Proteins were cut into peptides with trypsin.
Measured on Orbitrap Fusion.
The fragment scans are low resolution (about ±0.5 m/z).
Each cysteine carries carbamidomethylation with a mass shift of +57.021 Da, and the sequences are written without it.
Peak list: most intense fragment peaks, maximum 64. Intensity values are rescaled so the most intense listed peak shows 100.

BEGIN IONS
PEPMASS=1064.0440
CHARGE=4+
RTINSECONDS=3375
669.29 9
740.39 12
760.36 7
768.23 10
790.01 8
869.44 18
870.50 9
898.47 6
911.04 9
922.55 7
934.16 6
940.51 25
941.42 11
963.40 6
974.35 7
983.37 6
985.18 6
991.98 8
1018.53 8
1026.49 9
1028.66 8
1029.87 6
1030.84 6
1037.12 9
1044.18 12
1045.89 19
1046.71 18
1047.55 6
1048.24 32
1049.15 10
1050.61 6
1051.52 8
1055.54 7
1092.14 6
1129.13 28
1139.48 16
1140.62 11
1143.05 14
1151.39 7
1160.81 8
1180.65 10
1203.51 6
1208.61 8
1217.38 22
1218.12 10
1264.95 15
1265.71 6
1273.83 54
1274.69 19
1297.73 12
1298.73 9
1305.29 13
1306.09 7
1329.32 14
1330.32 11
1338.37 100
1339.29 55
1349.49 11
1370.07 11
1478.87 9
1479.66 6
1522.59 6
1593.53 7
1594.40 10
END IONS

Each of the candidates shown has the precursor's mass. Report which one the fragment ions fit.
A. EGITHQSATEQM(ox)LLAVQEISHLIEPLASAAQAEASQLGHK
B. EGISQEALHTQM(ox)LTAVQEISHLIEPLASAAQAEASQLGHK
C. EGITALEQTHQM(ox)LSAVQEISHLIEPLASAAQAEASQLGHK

Selected: B, EGISQEALHTQM(ox)LTAVQEISHLIEPLASAAQAEASQLGHK. Matching the b and y ions to the spectrum gives 24 for A, 28 for B and 25 for C.

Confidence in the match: 98%
Annotation: y6 (669.29), y7 (740.39), y8 (869.44), y9 (940.51), y11 (1139.48), y13 (1297.73), y16^2 (790.01), y18^2 (911.04), y30^2 (1594.40), b18^2 (991.98), b19^2 (1048.24), b20^2 (1092.14), b21^2 (1160.81), b22^2 (1217.38), b23^2 (1273.83), b24^2 (1338.37), b27^2 (1478.87), b30^2 (1593.53), b32^3 (1129.13), y9-H2O (922.55), y10-H2O (1050.61), y10-NH3 (1051.52), b24-H2O^2 (1329.32), y24^2 or b23-H2O^2 (1264.95), y25-H2O^2 or b37^3 (1305.29), y8 M+1 (870.50), y9 M+1 (941.42), y11 M+1 (1140.62), y13 M+1 (1298.73)